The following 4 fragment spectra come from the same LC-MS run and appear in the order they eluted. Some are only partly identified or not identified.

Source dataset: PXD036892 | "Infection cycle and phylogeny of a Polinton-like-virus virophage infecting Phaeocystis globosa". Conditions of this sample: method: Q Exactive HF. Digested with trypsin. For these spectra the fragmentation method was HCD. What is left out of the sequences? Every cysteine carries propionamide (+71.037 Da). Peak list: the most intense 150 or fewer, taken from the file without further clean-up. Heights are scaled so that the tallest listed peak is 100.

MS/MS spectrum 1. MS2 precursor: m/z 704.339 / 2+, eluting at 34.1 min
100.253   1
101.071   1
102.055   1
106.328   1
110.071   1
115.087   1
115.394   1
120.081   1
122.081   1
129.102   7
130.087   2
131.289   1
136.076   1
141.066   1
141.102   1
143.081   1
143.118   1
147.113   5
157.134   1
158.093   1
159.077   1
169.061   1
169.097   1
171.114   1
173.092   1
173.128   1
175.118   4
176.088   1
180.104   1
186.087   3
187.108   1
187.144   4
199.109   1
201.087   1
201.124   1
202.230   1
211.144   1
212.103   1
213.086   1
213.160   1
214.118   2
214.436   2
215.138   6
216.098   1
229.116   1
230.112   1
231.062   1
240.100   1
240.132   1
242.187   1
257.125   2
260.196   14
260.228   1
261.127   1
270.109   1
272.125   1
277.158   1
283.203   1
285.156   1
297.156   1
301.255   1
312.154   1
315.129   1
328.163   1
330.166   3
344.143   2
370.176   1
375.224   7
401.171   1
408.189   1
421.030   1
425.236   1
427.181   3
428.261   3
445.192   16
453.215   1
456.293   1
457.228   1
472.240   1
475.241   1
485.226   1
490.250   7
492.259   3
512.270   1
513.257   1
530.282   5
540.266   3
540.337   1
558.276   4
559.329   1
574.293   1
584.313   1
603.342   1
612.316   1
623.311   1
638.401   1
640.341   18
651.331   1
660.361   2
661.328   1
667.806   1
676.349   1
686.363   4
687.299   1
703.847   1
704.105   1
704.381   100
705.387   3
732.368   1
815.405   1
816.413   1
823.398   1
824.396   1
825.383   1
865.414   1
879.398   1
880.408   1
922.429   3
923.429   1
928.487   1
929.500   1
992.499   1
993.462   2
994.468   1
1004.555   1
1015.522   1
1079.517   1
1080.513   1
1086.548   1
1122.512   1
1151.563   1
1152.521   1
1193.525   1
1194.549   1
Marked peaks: y1 +R at 175.118 | y5 at 574.293 | y6 +S at 661.328 | y7 +A at 732.368 | y8 +M(+15.99) at 879.398 | y9 +I at 992.499 | y10 +S at 1079.517 | y10^2+ at 540.266 | b2 +NA at 186.087 | b3 +A at 257.125 | b4 +A at 328.163 | y8-64 at 815.405 | y9-64 at 928.487 | y10-64 at 1015.522 | y11-64 at 1086.548 | b2-17 at 169.061 | b3-17 at 240.100 | a2 at 158.093 | imm Q at 101.071 | imm E at 102.055 | y8-64 iso1 at 816.413 | y8 iso1 at 880.408 | y10 iso1 at 1080.513
Assignment: NAAASIM(+15.99)ASAQAER selected as M+1 80%; or something else 20%
Neutral mass: 1406.663 Da (M+1 peak)

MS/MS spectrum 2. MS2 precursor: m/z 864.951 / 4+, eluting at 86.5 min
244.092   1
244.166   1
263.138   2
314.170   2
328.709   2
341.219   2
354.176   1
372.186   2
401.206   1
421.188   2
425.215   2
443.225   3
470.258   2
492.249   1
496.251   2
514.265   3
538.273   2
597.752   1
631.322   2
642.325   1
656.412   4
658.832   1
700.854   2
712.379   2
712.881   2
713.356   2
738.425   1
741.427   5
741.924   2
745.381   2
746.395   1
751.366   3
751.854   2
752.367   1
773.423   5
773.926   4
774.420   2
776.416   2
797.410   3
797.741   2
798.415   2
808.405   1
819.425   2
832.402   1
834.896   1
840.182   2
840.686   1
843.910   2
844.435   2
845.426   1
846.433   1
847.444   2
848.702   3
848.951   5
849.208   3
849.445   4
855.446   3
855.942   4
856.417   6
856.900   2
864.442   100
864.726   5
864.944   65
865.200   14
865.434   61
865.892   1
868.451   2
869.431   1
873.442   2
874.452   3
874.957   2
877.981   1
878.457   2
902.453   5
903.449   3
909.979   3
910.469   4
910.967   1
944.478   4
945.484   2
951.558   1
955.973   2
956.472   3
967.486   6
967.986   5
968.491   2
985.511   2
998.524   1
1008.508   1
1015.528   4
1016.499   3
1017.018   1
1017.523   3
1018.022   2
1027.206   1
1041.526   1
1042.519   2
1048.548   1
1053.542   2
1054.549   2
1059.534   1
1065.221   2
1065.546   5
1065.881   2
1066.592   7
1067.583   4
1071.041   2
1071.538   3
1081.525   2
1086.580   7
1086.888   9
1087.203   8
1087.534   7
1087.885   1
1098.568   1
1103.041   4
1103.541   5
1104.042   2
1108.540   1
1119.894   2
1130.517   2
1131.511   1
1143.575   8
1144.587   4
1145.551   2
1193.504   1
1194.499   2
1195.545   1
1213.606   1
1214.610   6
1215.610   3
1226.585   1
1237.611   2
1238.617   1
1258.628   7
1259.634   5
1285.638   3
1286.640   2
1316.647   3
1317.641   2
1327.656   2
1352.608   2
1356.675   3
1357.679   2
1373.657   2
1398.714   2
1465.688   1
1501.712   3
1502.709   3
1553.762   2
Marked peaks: y6 at 656.412 | y6^2+ at 328.709 | y14^2+ at 773.423 | y16^2+ +SD at 874.452 | y17^2+ +A at 909.979 | y18^2+ +D at 967.486 | y19^2+ +V at 1017.018 | y21^2+ +GD at 1103.041 | y23^3+ +GK at 797.410 | y25^3+ +ID at 873.442 | b3 +VVD at 314.170 | b4 +S at 401.206 | b7 +LAR at 741.427 | b9 +PI at 951.558 | b10 +D at 1066.592 | b14^2+ at 712.379 | b16^2+ +VD at 819.425 | b19^2+ +ASD at 955.973 | b26^3+ at 910.469 | y9-17 at 944.478 | y19-17^2+ at 1008.508 | y20-18^2+ at 1065.546 | y21-64^2+ at 1071.041 | b17-17^2+ at 846.433 | b26-17^2+ at 1356.675 | prec-64^4+ at 848.702 | b14^2+ iso1 at 712.881 | y14^2+ iso1 at 773.926 | y23^3+ iso1 at 797.741 | prec-64^4+ iso1 at 848.951 | prec-64^4+ iso2 at 849.208 | y16^2+ iso1 at 874.957 | y9-17 iso1 at 945.484 | b19^2+ iso1 at 956.472 | y18^2+ iso1 at 967.986 | y18^2+ iso2 at 968.491 | y19^2+ iso1 at 1017.523 | y19^2+ iso2 at 1018.022 | y21-64^2+ iso1 at 1071.538 | y21^2+ iso1 at 1103.541 | y21^2+ iso2 at 1104.042
Assignment: VVDSLARPIDGKGDVDASDSRLVESM(+15.99)APGIITR selected as M+1 90%
Modifications: oxidation on M26
Neutral mass: 3455.775 Da (M+1 peak)
Order not shown by the fragments: V1-D3, L5-R7, G11-K12, G13-D14, S18-D19, S20-M26, P28-R33

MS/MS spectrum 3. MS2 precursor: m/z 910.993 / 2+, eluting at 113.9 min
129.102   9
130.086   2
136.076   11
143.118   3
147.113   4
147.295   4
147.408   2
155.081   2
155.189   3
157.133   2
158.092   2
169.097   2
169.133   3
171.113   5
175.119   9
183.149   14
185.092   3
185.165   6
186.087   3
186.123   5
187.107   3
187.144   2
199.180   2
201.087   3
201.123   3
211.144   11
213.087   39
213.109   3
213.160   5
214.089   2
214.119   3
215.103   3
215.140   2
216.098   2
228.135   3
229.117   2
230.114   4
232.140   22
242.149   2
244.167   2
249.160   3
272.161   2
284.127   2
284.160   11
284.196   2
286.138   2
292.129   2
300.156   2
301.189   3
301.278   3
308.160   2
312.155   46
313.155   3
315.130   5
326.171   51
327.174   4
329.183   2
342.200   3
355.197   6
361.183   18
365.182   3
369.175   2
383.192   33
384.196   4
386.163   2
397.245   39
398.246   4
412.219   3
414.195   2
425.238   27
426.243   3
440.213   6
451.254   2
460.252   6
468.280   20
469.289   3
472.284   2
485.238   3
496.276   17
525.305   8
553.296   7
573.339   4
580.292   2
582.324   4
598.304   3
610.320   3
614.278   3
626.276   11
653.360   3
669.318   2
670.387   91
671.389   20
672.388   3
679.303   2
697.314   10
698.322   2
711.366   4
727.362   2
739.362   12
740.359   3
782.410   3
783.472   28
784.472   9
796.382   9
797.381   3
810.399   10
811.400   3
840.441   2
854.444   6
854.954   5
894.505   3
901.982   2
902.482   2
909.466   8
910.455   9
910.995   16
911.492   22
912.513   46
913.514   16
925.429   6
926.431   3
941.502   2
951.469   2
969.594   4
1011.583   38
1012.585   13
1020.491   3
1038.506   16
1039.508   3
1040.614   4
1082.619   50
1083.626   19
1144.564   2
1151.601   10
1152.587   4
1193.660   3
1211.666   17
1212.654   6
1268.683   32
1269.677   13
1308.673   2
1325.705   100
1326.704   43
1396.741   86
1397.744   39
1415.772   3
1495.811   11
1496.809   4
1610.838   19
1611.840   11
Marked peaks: no ion series assigned
Assignment: unknown
Neutral mass: 1819.971 Da

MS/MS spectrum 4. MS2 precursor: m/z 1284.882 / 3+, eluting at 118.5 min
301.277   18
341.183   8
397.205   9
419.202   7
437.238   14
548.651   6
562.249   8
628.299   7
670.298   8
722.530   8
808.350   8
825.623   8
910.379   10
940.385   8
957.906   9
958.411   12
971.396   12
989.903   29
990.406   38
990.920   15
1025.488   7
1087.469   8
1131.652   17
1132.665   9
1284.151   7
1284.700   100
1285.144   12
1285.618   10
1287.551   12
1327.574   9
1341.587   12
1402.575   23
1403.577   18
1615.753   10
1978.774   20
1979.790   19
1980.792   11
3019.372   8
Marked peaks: y8 at 940.385 | y17 at 1978.774 | y17^2+ at 989.903 | b10 at 1087.469 | b12 +AE at 1287.551 | b13 +D at 1402.575 | y17-64^2+ at 957.906 | internal-ELPP at 437.238 | y17-64^2+ iso1 at 958.411 | y17^2+ iso1 at 990.406 | b13 iso1 at 1403.577 | y17 iso1 at 1979.790 | y17 iso2 at 1980.792
Assignment: LGLSIEDDDEAEDVEELPPLEEDNDESSKM(+15.99)EEVD selected as M+2 60%; or something else 40%
Neutral mass: 3851.624 Da (M+2 peak)